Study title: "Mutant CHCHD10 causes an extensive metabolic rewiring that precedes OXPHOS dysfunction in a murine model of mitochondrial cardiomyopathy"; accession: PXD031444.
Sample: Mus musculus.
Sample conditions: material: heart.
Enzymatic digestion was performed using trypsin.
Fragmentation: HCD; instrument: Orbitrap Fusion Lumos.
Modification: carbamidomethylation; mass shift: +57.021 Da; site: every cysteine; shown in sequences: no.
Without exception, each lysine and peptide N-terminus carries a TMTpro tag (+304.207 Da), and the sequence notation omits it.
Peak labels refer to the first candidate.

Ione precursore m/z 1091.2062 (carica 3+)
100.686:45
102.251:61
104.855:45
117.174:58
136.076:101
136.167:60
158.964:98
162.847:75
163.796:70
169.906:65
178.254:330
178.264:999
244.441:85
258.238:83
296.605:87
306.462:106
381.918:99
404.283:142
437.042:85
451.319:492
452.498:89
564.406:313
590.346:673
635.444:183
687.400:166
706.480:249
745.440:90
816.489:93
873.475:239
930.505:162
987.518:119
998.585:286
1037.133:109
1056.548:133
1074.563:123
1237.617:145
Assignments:
ion	m/z
b3	590.346
y1	451.319
y2	564.406
y6	998.585
y4	706.480
b5	873.475
y3	635.444
b4	687.400
b6	930.505
b9	1237.617
b1	404.283
b8-H2O	1056.548
b8	1074.563
b7	987.518
imm. Y	136.076
First choice: VADPWGGSYMM[Oxidation]ESLTNDVYEAALK
Posterior probability: 55%
Alternative assignments: VADPWGGSYM[Oxidation]MESLTNDVYEAALK 35%
Protein: Methylmalonyl-CoA mutase, mitochondrial (Mmut, P16332) | Protein positions: 419-442 | Measured neutral mass: 3270.597 Da